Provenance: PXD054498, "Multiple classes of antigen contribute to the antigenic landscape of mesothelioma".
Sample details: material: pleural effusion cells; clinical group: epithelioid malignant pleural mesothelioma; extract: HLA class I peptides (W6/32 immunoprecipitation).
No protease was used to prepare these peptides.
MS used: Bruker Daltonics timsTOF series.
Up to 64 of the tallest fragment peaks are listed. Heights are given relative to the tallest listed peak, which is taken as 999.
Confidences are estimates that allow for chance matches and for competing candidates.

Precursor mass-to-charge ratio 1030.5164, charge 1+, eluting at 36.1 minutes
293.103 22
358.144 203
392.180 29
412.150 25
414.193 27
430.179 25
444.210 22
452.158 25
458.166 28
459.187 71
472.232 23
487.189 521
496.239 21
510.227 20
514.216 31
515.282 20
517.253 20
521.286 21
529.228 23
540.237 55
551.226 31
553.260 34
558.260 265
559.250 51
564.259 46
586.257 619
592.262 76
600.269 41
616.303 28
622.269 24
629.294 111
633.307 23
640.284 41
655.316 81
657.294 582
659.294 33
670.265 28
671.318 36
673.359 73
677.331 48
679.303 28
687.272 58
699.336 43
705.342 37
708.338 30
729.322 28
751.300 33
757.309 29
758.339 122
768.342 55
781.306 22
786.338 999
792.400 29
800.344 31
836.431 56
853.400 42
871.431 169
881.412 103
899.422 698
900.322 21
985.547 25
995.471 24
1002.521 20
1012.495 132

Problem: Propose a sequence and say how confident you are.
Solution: GHYEVAELL
Certainty: almost certain, 99%

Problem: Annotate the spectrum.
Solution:
* 358.144 = b3
* 392.180 = internal-YEV
* 487.189 = b4
* 529.228 = internal-HYEV
* 558.260 = a5
* 586.257 = b5
* 629.294 = a6
* 657.294 = b6
* 673.359 = y6
* 758.339 = a7
* 786.338 = b7
* 836.431 = y7
* 871.431 = a8
* 881.412 = b8-H2O
* 899.422 = b8
* 1012.495 = parent-H2O

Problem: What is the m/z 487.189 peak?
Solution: m/z 487.189 is due to b4, that is, the first 4 residues (GHYE), charge 1+.